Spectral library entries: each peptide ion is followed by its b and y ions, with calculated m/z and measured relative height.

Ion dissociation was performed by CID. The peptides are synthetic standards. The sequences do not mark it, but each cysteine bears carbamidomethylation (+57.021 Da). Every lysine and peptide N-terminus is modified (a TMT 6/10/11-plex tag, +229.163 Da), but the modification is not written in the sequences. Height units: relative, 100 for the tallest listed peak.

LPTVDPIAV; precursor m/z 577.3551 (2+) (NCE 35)
(189.12 22.2%) "y2"
(343.25 44.4%) "b1"
(399.26 55.5%) "y4"
(514.29 33.3%) "y5"
(640.42 44.4%) "b4"
(755.45 88.9%) "b5"
(811.46 55.5%) "y8"
(965.59 100.0%) "b7"

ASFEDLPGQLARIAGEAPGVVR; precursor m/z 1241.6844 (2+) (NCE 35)
(430.28 3.4%) "y4"
(527.33 6.9%) "y5"
(598.37 13.8%) "y6"
(664.35 6.9%) "b4"
(727.41 3.4%) "y7"
(779.38 48.3%) "b5"
(784.43 6.9%) "y8"
(795.96 6.9%) "y16 2+"
(814.45 6.9%) "b13 2+"
(852.50 100.0%) "y17 2+"
(855.47 3.4%) "y9"
(878.48 6.9%) "b15 2+"
(892.46 10.3%) "b6"
(910.01 10.3%) "y18 2+"
(943.00 6.9%) "b16 2+"
(968.55 10.3%) "y10"
(978.52 13.8%) "b17 2+"
(989.51 34.5%) "b7"
(1027.05 17.2%) "b18 2+"
(1046.54 17.2%) "b8"
(1048.07 10.3%) "y20 2+"
(1055.56 10.3%) "b19 2+"
(1091.58 17.2%) "y21 2+"
(1105.09 27.6%) "b20 2+"
(1124.65 13.8%) "y11"
(1154.63 34.5%) "b21 2+"
(1174.59 3.4%) "b9"
(1195.69 13.8%) "y12"
(1287.68 10.3%) "b10"
(1308.77 13.8%) "y13"
(1436.83 17.2%) "y14"
(1493.85 17.2%) "y15"
(1590.91 10.3%) "y16"
(1627.90 3.4%) "b13"
(1698.94 6.9%) "b14"
(1703.99 27.6%) "y17"
(1885.00 17.2%) "b16"
(1956.04 10.3%) "b17"

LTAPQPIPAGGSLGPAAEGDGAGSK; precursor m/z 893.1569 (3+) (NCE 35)
(343.25 1.0%) "b1"
(376.28 9.0%) "y1"
(444.30 4.0%) "b2"
(463.31 7.0%) "y2"
(510.76 2.0%) "y9 2+"
(515.34 10.0%) "b3"
(520.33 23.0%) "y3"
(591.37 6.0%) "y4"
(594.81 14.0%) "y11 2+"
(612.39 2.0%) "b4"
(623.32 12.0%) "y12 2+"
(648.39 9.0%) "y5"
(679.86 3.0%) "y13 2+"
(723.38 2.0%) "y14 2+"
(740.45 24.0%) "b5"
(751.89 3.0%) "y15 2+"
(763.41 9.0%) "y6"
(780.40 9.0%) "y16 2+"
(820.44 24.0%) "y7"
(837.50 4.0%) "b6"
(864.44 58.0%) "y18 2+"
(949.48 17.0%) "y8"
(950.59 100.0%) "b7"
(969.51 10.0%) "y20 2+"
(1020.52 7.0%) "y9"
(1047.64 3.0%) "b8"
(1082.07 5.0%) "y22 2+"
(1118.68 8.0%) "b9"
(1168.11 1.0%) "y24 2+"
(1175.70 4.0%) "b10"
(1188.61 15.0%) "y11"
(1232.72 2.0%) "b11"
(1245.63 14.0%) "y12"
(1319.75 3.0%) "b12"
(1358.71 2.0%) "y13"
(1432.84 11.0%) "b13"
(1489.86 10.0%) "b14"
(1727.88 3.0%) "y18"
(1728.98 2.0%) "b17"

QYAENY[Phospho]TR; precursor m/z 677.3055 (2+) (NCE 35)
(276.17 6.0%) "y2"
(317.12 1.0%) "y4 2+"
(358.23 78.0%) "b1"
(519.20 13.0%) "y3"
(521.29 60.0%) "b2"
(592.33 58.0%) "b3"
(633.24 86.0%) "y4"
(721.37 100.0%) "b4"
(762.28 6.0%) "y5"
(833.32 75.0%) "y6"
(835.41 45.0%) "b5"
(996.38 97.0%) "y7"
(1078.44 25.0%) "b6"
(1179.49 30.0%) "b7"

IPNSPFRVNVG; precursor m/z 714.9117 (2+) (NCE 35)
(343.25 30.0%) "b1"
(521.31 6.0%) "b7 2+"
(544.32 1.0%) "y5"
(554.35 2.0%) "b3"
(570.84 3.0%) "b8 2+"
(627.86 14.0%) "b9 2+"
(641.38 6.0%) "b4"
(677.40 11.0%) "b10 2+"
(788.44 5.0%) "y7"
(875.47 3.0%) "y8"
(885.50 2.0%) "b6"
(989.52 2.0%) "y9"
(1086.57 100.0%) "y10"

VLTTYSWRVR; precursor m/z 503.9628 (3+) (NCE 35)
(175.12 32.9%) "y1"
(215.65 1.2%) "y3 2+"
(274.19 18.3%) "y2"
(308.69 9.8%) "y4 2+"
(329.24 24.4%) "b1"
(352.20 11.0%) "y5 2+"
(430.29 9.8%) "y3"
(433.74 14.6%) "y6 2+"
(442.32 26.8%) "b2"
(484.26 12.2%) "y7 2+"
(534.78 7.3%) "y8 2+"
(543.37 30.5%) "b3"
(591.32 41.5%) "y9 2+"
(616.37 13.4%) "y4"
(618.85 100.0%) "b8 2+"
(644.42 65.9%) "b4"
(668.38 70.8%) "b9 2+"
(703.40 14.6%) "y5"
(807.48 13.4%) "b5"
(866.46 4.9%) "y6"
(894.51 11.0%) "b6"
(967.51 2.4%) "y7"
(1181.64 1.2%) "y9"